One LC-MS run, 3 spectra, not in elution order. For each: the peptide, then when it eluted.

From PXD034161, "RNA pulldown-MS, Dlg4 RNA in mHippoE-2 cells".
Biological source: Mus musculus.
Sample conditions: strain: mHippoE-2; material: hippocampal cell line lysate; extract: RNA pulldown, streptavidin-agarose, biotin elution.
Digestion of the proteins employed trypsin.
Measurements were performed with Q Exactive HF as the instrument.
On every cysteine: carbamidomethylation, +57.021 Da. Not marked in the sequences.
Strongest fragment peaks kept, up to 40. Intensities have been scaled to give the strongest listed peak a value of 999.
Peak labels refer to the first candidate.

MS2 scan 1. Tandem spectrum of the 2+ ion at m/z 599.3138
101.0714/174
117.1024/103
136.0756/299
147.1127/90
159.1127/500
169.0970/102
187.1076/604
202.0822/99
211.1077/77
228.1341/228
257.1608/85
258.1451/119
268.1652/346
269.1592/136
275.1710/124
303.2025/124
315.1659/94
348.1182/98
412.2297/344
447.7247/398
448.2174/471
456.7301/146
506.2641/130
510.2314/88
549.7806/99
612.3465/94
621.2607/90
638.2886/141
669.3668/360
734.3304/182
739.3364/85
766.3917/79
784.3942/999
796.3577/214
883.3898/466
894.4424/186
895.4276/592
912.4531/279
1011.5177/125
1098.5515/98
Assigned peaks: 101.0714 imm. Q | 147.1127 y1+ | 159.1127 a2+ | 169.0970 b2-H2O+ | 187.1076 b2+ | 228.1341 int(VQ) | 257.1608 y2-H2O+ | 258.1451 y2-NH3+ | 268.1652 b3-H2O+ | 275.1710 y2+ | 315.1659 int(SVQ) | 412.2297 y3+ | 447.7247 y8-H2O++ | 448.2174 y8-NH3++ | 456.7301 y8++ | 506.2641 y9++ | 549.7806 y10++ | 612.3465 y5+ | 669.3668 y6+ | 784.3942 y7+ | 894.4424 y8-H2O+ | 895.4276 y8-NH3+ | 912.4531 y8+ | 1011.5177 y9+ | 1098.5515 y10+
Hits:
1) VSVQN[Deamidated]GSIHQK - 0.99
tR = 31.4 min

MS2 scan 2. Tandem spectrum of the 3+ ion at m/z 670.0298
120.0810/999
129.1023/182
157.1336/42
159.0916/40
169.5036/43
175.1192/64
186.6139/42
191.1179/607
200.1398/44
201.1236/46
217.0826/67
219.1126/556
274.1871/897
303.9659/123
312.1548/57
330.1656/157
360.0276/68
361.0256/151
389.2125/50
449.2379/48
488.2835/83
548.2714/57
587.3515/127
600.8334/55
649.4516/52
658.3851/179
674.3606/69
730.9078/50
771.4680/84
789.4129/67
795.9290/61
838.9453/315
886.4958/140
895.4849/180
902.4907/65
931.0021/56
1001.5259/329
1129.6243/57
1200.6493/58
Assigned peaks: 120.0810 imm. F | 175.1192 y1+ | 191.1179 a2+ | 200.1398 int(AK) | 201.1236 int(IS) | 217.0826 int(SE) | 219.1126 b2+ | 274.1871 y2+ | 312.1548 int(ISE-H2O) | 330.1656 int(ISE) | 389.2125 y3+ | 488.2835 y4+ | 548.2714 b5+ | 587.3515 y5+ | 600.8334 y11++ | 658.3851 y6+ | 674.3606 y12++ | 730.9078 y13++ | 771.4680 y7+ | 838.9453 y15++ | 886.4958 y8+ | 895.4849 y16++ | 931.0021 y17++ | 1001.5259 y9+ | 1129.6243 y10+ | 1200.6493 y11+
Hits:
1) FAISELFAKN[Deamidated]DLAVVDVR - 0.99
tR = 92.4 min

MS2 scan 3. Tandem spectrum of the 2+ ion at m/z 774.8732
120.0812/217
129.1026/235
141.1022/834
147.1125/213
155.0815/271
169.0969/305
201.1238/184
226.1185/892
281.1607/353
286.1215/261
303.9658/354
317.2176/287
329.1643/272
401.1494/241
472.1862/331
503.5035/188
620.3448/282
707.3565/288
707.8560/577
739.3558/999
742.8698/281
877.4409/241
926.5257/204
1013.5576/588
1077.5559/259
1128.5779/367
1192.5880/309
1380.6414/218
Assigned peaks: 129.1026 y1-H2O+ | 141.1022 a2+ | 147.1125 y1+ | 155.0815 int(PG) | 169.0969 b2+ | 201.1238 int(SL) | 226.1185 b3+ | 286.1215 int(PGM) | 317.2176 y3+ | 401.1494 int(PGMN[Deamidated]) | 472.1862 b5+ | 620.3448 y6+ | 707.3565 y14-CH4SO++ | 739.3558 y14++ | 742.8698 prec-CH4SO++ | 877.4409 y8+ | 926.5257 y9-CH4SO+ | 1013.5576 y10-CH4SO+ | 1077.5559 y10+ | 1192.5880 y11+ | 1380.6414 y13+
Hits:
1) APGMN[Deamidated]SLEQGM[Oxidation]VGLK - 0.99
tR = 54.0 min